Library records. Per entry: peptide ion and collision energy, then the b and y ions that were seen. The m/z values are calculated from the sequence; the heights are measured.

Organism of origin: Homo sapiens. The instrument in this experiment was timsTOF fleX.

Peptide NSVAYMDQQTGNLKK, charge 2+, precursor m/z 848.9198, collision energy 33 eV
301.151   77 <b3> | 372.188   100 <b4> | 535.251   76 <b5> |
559.356   63 <y5> | 660.404   72 <y6> | 781.319   74 <b7> |
788.462   91 <y7> | 916.521   44 <y8> | 1031.548   39 <y9> |
1037.436   13 <b9> | 1162.589   87 <y10> | 1195.505   26 <b11> |
1309.548   46 <b12> | 1325.652   33 <y11> | 1396.689   10 <y12> |
1422.632   37 <b13> | 1550.727   24 <b14>

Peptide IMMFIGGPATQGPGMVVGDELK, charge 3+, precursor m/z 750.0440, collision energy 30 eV
376.172   17 <b3> | 380.216   33 <y7^2+> | 445.736   44 <y8^2+> |
504.266   31 <y4> | 522.773   50 <y10^2+> | 523.241   27 <b4> |
551.284   42 <y11^2+> | 561.288   49 <y5> | 636.325   31 <b5> |
660.356   58 <y6> | 665.837   81 <y13^2+> | 693.346   39 <b6> |
749.882   38 <y15^2+> | 750.368   35 <b7> | 759.425   33 <y7> |
778.393   28 <y16^2+> | 806.904   100 <y17^2+> | 863.446   49 <y18^2+> |
890.465   25 <y8> | 918.458   28 <b9> | 936.980   23 <y19^2+> |
947.487   30 <y9> | 1002.500   40 <y20^2+> | 1019.505   38 <b10> |
1044.539   25 <y10> | 1101.561   9 <y11> | 1204.585   13 <b12> |
1229.620   26 <y12>

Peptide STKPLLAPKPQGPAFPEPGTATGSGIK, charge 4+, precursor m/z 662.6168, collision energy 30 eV
404.250   50 <y4> | 444.743   100 <y10^2+> | 461.272   49 <y5> |
557.791   50 <y12^2+> | 633.357   35 <y7> | 640.403   42 <b6> |
693.909   81 <b14^2+> | 711.440   26 <b7> | 734.404   41 <y8> |
767.443   48 <b15^2+> | 791.426   57 <y9> | 880.491   97 <b17^2+> |
888.479   27 <y10> | 936.588   24 <b9> | 1017.521   19 <y11> |
1114.574   9 <y12> | 1122.605   15 <b23^2+> | 1218.720   28 <b12>

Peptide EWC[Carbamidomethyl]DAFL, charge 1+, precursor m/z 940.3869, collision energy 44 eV
476.160   100 <b3> | 591.187   53 <b4> | 625.265   79 <y5> |
662.224   95 <b5> | 809.292   78 <b6>

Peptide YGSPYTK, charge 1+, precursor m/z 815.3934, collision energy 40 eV
221.092   54 <b2> | 411.224   100 <y3> | 508.277   84 <y4> |
568.240   81 <b5> | 595.309   72 <y5> | 652.330   67 <y6> |
669.288   23 <b6>

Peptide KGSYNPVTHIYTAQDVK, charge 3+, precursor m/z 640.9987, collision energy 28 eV
246.181   94 <y2> | 492.749   87 <b9^2+> | 549.291   100 <b10^2+> |
550.262   75 <b5> | 661.352   45 <y6> | 681.346   48 <b12^2+> |
824.415   41 <y7> | 838.407   79 <b15^2+> | 847.431   56 <b8> |
868.436   65 <y15^2+> | 896.947   87 <y16^2+> | 937.499   52 <y8> |
984.490   85 <b9>

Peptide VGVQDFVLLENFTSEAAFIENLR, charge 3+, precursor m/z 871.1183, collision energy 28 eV
531.289   41 <y4> | 625.822   53 <y11^2+> | 644.373   77 <y5> |
745.388   78 <b7> | 791.441   71 <y6> | 820.899   91 <y14^2+> |
858.472   88 <b8> | 862.478   70 <y7> | 933.515   70 <y8> |
971.556   80 <b9> | 983.518   86 <y17^2+> | 1057.052   39 <y18^2+> |
1062.558   66 <y9> | 1100.599   100 <b10> | 1250.638   80 <y11>

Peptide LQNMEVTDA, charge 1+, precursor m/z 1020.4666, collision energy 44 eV
356.193   55 <b3> | 487.233   52 <b4> | 616.276   33 <b5> |
665.281   40 <y6> | 715.344   100 <b6> | 779.324   50 <y7> |
816.392   46 <b7> | 931.419   45 <b8>